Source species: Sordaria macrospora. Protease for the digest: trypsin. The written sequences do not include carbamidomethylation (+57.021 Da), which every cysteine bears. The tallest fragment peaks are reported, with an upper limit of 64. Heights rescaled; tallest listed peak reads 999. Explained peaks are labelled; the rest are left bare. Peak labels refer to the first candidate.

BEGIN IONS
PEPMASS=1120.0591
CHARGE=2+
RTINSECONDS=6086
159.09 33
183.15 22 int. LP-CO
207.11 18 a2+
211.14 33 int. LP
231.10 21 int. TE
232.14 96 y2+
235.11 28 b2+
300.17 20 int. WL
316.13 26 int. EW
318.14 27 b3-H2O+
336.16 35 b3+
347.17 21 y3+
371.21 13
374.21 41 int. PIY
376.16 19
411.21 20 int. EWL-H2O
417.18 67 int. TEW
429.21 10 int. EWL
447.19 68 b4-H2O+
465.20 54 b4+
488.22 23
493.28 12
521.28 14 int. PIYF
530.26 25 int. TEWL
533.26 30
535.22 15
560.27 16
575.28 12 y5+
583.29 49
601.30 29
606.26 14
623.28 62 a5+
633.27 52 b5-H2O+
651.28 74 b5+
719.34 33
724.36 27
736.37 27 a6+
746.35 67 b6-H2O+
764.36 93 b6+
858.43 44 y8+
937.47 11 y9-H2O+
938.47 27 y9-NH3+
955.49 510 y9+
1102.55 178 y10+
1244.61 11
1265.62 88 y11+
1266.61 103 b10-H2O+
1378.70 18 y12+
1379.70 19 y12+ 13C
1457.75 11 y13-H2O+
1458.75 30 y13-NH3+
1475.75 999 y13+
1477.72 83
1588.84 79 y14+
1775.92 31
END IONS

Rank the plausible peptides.
AYTEWLPIYFPPSVVEDGR [99%]

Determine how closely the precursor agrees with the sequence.
By calculation the m/z is 1120.0571, which means an error of +1.8 ppm.

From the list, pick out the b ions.
b2, b3, b4, b5 and b6.